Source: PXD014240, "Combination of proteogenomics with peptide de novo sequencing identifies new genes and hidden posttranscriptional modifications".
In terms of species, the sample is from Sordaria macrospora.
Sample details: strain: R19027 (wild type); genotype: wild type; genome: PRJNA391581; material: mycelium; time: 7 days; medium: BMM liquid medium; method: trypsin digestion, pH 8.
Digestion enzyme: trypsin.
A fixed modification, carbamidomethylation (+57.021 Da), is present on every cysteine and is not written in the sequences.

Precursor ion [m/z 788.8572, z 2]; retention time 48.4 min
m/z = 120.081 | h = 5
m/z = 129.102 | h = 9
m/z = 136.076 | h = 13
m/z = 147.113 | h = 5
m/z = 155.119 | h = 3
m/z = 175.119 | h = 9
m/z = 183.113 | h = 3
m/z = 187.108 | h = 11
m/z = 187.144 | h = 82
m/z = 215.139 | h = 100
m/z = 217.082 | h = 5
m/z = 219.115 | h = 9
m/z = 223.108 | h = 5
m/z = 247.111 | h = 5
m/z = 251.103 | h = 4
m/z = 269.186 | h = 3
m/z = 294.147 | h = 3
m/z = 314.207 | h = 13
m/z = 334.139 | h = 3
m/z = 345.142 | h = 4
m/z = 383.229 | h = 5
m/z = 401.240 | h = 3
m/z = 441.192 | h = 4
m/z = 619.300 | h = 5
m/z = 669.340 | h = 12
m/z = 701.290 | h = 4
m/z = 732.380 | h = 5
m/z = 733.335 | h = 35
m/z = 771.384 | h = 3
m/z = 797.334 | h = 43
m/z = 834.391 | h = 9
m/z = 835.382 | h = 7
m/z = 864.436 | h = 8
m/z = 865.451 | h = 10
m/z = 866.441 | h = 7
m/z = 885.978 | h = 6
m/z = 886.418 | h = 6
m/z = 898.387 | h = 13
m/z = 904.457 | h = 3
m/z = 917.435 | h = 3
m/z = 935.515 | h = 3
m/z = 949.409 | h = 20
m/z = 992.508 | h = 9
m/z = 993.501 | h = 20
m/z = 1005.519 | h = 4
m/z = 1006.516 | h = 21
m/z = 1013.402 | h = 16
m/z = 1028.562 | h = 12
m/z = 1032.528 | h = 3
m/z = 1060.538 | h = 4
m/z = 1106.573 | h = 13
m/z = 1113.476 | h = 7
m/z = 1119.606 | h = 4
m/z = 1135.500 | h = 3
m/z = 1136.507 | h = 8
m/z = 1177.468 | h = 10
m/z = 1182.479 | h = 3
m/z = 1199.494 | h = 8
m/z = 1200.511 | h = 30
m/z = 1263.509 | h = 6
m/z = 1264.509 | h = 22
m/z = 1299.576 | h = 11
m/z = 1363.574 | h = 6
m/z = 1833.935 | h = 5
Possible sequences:
  TLVSYDTPGMAM[+15.9949]M[+15.9949]K | favoured
  TLVSYDTPGM[+15.9949]AMM[+15.9949]K | outside chance
Protein: chitinase (SMACR_06074, A0A8S8ZG41) | Precursor neutral mass: 1575.700 Da
Identified fragments, assuming the first:
ion	m/z
y1-H2O	129.102
Y immonium	136.076
y1	147.113
internal VS	187.108
a2	187.144
b2	215.139
internal DT	217.082
internal SY-CO	223.108
internal SY	251.103
y2	294.147
b3	314.207
b4-H2O	383.229
b4	401.240
y7-CH4SO	733.335
y7	797.334
y8	898.387
y9-CH4SO	949.409
y9	1013.402
y11	1263.509